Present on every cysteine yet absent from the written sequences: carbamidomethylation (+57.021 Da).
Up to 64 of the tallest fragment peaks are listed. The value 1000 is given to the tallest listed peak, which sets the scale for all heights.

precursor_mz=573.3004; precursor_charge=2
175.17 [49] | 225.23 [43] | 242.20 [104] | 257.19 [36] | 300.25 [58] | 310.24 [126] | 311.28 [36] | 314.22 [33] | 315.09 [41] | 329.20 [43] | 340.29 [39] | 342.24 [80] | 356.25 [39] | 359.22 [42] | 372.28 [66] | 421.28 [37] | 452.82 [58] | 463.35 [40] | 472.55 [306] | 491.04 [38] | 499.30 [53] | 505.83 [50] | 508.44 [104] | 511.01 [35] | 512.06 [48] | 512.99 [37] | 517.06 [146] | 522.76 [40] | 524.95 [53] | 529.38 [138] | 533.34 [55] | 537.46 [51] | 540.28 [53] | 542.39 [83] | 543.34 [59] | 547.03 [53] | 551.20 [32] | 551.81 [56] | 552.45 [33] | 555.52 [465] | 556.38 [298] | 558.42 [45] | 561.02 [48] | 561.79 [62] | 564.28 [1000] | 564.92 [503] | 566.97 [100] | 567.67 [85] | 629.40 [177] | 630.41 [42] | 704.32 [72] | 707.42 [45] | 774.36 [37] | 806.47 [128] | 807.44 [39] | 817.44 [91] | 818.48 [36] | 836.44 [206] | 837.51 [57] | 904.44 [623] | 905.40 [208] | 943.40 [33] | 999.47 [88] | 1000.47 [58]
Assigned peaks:
b2-17: 225.23
b2: 242.20
y2: 310.24
b3: 329.20
y3-18: 421.28
y7(2+): 452.82
y8(2+): 517.06
a5: 542.39
prec-18(2+): 564.28
y5: 704.32
b6: 707.42
y6: 817.44
b7: 836.44
b7+i: 837.51
y7: 904.44
y7+i: 905.40
b8: 999.47
b8+i: 1000.47
Candidate peptides:
1. LQSLQHEYK, 99%
Molecular formula: C51H80N14O16
Error: -1.2 ppm
Explained intensity: 44%
Cleavages seen: 7 of 8
Organism: Mus musculus
Precursor neutral mass: 1144.586 Da

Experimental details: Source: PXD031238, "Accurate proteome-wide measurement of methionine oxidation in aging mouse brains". The sample was sourced from Mus musculus. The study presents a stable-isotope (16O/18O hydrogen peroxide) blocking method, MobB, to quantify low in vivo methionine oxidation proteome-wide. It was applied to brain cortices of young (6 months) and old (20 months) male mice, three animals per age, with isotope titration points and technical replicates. Recorded for this sample: strain: C57BL/6; material: brain cortex. Proteolysis: trypsin. The measurements used Orbitrap Fusion Lumos as the mass spectrometer and CID for fragmentation. Low-resolution MS/MS; allow 0.5 m/z on fragment masses.